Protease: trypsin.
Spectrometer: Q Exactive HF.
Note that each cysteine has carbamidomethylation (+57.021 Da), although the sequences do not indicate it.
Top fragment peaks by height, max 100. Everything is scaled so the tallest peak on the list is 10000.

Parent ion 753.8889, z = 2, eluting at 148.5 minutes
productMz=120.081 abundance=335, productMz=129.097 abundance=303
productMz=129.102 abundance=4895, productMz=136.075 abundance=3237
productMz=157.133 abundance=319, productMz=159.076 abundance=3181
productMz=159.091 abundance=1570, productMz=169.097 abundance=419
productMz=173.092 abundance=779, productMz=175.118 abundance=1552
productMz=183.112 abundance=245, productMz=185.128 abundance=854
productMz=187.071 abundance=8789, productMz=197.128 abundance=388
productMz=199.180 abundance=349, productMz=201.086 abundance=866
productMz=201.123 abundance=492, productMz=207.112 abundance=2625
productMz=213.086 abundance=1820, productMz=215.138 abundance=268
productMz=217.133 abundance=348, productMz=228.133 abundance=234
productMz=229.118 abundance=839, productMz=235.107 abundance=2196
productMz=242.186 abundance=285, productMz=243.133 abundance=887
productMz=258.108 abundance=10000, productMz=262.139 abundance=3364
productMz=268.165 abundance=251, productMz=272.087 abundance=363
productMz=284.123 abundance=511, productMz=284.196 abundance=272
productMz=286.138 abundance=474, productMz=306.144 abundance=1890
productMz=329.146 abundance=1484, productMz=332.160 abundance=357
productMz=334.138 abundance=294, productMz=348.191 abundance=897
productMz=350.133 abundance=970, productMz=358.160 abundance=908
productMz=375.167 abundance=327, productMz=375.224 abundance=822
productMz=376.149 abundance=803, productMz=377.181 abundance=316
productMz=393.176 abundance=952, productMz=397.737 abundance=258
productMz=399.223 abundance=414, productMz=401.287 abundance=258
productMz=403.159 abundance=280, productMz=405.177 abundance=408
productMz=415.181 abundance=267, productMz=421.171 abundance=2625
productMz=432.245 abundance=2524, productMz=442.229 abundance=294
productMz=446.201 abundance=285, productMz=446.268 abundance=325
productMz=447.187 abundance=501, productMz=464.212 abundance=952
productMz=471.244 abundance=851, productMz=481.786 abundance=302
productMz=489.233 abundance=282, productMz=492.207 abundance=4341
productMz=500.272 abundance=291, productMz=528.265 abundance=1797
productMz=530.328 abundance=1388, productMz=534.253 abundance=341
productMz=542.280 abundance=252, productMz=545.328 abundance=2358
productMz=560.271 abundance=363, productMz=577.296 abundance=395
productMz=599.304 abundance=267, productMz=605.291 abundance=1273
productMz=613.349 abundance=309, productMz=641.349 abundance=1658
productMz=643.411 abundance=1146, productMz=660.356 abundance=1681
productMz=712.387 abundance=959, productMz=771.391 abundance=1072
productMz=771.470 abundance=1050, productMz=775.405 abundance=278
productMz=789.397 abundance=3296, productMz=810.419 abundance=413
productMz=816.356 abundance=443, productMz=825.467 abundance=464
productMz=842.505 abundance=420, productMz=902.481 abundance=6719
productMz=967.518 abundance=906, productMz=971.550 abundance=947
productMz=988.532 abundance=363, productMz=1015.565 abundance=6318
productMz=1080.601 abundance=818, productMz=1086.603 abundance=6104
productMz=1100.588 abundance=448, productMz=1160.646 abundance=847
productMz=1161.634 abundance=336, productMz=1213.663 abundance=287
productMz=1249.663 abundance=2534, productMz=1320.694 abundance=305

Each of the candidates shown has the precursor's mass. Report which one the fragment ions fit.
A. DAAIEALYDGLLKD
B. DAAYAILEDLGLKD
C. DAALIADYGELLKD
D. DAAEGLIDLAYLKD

It is B, DAAYAILEDLGLKD.

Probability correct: 99%
Fragment annotation: 136.075 [imm Y]; 157.133 [int. AI-CO]; 159.076 [a2+]; 185.128 [int. AI]; 187.071 [b2+]; 201.123 [int. DL-CO]; 207.112 [int. AY-CO]; 215.138 [int. LE-CO]; 229.118 [int. DL]; 235.107 [int. AY]; 242.186 [int. LK]; 243.133 [int. LE]; 258.108 [b3+]; 262.139 [y2+]; 284.196 [int. LGL]; 286.138 [int. DLG]; 306.144 [int. AAY]; 348.191 [int. YAI]; 358.160 [int. LED]; 375.224 [y3+]; 377.181 [int. AAYA]; 393.176 [a4+]; 399.223 [int. DLGL]; 403.159 [b4-H2O+]; 415.181 [int. EDLG]; 421.171 [b4+]; 432.245 [y4+]; 464.212 [a5+]; 471.244 [int. ILED]; 492.207 [b5+]; 545.328 [y5+]; 577.296 [a6+]; 605.291 [b6+]; 660.356 [y6+]; 771.391 [y7-H2O+]; 789.397 [y7+]; 902.481 [y8+]; 1015.565 [y9+]; 1086.603 [y10+]; 1249.663 [y11+]; 1320.694 [y12+]